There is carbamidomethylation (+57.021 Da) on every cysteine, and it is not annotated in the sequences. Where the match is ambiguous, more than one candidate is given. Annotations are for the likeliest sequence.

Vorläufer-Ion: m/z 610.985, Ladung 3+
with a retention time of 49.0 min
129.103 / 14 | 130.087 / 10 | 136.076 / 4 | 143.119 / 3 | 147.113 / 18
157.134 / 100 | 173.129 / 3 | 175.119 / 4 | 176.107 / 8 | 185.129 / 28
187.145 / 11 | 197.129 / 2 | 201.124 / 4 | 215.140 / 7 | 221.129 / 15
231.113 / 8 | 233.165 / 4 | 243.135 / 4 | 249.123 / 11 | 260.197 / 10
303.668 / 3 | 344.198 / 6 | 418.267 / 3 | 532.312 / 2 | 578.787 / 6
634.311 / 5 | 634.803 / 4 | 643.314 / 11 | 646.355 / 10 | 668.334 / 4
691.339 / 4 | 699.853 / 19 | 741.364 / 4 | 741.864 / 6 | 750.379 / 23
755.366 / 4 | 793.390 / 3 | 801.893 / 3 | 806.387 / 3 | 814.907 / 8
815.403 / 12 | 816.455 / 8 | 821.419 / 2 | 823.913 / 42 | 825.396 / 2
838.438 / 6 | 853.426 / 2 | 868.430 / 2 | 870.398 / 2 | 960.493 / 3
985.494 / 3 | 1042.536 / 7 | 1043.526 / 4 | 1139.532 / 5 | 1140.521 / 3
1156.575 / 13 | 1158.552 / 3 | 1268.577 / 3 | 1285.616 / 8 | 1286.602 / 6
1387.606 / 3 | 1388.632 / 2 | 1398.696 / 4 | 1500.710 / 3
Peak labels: none
Peptide candidates: no peptide assigned

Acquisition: The sample analysed here came from Burkholderia sp. H5.7(2011). Enzymatic digestion was performed using trypsin. The peptides were measured on Q Exactive.